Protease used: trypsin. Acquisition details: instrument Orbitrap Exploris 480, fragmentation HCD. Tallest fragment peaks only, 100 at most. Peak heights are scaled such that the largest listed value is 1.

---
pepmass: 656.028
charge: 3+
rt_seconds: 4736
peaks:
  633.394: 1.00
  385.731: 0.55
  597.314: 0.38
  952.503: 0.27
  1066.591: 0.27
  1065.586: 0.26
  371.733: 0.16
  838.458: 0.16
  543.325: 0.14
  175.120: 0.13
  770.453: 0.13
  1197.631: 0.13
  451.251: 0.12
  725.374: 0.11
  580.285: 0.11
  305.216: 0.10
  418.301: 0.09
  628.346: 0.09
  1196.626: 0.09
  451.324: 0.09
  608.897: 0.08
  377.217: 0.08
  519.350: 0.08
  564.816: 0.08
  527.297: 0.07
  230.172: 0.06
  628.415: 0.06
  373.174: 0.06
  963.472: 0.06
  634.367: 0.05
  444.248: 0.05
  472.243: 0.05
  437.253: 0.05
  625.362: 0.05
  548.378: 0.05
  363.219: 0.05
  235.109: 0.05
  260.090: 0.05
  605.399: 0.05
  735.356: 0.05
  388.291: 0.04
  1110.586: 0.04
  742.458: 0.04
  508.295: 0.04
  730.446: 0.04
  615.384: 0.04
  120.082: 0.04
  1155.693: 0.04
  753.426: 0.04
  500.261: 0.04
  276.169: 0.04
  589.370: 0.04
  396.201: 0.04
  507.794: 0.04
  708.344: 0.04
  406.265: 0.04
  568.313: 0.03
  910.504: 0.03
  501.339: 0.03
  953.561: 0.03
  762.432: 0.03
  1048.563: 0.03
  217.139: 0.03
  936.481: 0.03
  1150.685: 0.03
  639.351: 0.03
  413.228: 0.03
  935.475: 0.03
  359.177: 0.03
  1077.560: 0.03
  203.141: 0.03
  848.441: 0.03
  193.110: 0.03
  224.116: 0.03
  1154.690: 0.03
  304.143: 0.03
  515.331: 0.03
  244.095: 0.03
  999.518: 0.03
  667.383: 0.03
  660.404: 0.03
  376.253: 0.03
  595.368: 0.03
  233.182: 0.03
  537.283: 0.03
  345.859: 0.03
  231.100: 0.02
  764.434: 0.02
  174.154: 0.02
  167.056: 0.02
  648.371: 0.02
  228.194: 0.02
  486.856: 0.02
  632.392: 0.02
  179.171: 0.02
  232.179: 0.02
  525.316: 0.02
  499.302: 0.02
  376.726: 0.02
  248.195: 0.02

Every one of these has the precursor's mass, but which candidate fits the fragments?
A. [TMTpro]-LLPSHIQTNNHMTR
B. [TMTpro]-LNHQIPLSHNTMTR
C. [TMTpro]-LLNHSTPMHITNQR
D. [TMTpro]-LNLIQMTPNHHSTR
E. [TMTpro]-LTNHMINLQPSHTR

Chosen: E ([TMTpro]-LTNHMINLQPSHTR).

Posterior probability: 99%
Ions assigned:
mz,ion
633.394,b3
385.731,b4++
597.314,y5
952.503,y8
1066.591,y9 isotope
1065.586,y9
838.458,y7
175.120,y1
770.453,b4
1197.631,y10 isotope
451.251,b5++
725.374,y6
580.285,y5-NH3
305.216,cleaved tag
418.301,b1
1196.626,y10
377.217,b4-NH3++
519.350,b2
564.816,b7++
605.399,a3
742.458,a4
508.295,b6++ isotope
615.384,b3-H2O
753.426,b4-NH3
500.261,y4
276.169,y2
396.201,y3-NH3
507.794,b6++
708.344,y6-NH3
501.339,b2-H2O
1048.563,y9-NH3
936.481,y8-NH3 isotope
413.228,y3
935.475,y8-NH3
359.177,int(MIN)
376.726,b4-H2O++